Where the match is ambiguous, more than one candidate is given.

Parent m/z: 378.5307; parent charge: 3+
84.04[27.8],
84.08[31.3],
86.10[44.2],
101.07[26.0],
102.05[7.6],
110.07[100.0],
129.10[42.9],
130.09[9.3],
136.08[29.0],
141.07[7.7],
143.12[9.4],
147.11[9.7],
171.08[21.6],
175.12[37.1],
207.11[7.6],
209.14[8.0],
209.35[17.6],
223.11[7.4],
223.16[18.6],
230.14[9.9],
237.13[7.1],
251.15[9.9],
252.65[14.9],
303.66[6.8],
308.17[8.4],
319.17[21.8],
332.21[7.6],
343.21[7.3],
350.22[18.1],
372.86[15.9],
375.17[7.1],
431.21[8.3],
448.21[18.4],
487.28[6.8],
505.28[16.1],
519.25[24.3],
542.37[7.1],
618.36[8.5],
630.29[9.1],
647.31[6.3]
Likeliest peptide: HVLHQAESGR (prob. 0.99)
Modifications: none
Molecular formula: C47H76N18O15
Monoisotopic mass: 1132.5738 Da
Precursor error: -3.1 ppm
Share of listed intensity explained: 60%
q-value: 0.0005
Order not shown by the fragments: H1-V2, S8-G9
Peak identities: 175.12 (y1), 319.17 (y3), 448.21 (y4), 519.25 (y5), 647.31 (y6), 237.13 (b2), 350.22 (b3), 487.28 (b4), 308.17 (b5++), 630.29 (y6-NH3), 332.21 (b3-H2O), 209.14 (a2), 372.86 (parent-NH3+++), 223.16 (internal-LH-CO), 251.15 (internal-LH), 84.04 (imm. E-H2O), 86.10 (imm. L/I), 101.07 (imm. Q), 102.05 (imm. E), 110.07 (imm. H)

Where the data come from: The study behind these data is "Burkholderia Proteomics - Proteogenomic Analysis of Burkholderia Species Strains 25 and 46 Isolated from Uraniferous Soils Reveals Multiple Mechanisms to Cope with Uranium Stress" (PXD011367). Biological source: Burkholderia sp. H5.7(2011). Sample details: strain: SRS-46; genome: SAMN08567954; material: cells; treatment: untreated (no uranium); dose: 0 µM uranium; time: 1 day; medium: 4 M medium with 0.04% yeast extract. Digestion protease: trypsin. Spectrometer: Q Exactive.